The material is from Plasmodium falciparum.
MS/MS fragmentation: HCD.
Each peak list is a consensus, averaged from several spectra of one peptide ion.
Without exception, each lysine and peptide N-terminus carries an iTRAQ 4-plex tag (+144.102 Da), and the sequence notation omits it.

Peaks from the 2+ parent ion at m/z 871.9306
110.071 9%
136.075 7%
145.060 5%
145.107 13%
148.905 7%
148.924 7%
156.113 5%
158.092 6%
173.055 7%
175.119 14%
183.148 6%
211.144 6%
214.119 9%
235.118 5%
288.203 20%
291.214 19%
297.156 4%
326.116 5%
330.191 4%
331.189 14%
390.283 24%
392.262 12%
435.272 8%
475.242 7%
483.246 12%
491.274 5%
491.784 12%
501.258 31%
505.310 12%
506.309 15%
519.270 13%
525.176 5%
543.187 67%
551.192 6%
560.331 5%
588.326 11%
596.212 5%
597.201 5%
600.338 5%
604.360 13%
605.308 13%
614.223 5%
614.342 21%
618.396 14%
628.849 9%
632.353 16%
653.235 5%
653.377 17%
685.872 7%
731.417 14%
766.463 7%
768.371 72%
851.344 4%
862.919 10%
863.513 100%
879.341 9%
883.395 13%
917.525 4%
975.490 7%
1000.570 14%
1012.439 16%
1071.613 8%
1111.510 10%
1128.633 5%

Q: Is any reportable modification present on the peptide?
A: Negative.

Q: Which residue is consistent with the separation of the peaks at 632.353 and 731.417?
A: The distance between the peaks is 99.064, which fits the residue mass of valine (V), 99.068.

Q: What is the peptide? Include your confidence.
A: WSTLVEDYGMELR (confidence 99%)

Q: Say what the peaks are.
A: {"136.075": "immonium Y", "145.107": "tag ion", "158.092": "y(1)-NH3", "175.119": "y(1)", "288.203": "y(2)", "331.189": "b(1)", "491.274": "a(3)", "501.258": "b(3)-H2O", "519.270": "b(3)", "604.360": "a(4)", "605.308": "y(5)", "614.342": "b(4)-H2O", "632.353": "b(4)", "731.417": "b(5)", "768.371": "y(6)", "862.919": "p-H2O 2+", "883.395": "y(7)", "975.490": "b(7)", "1012.439": "y(8)", "1111.510": "y(9)"}

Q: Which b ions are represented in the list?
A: b1, b3, b4, b5 and b7.

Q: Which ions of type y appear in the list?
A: y1, y2, y5, y6, y7, y8 and y9.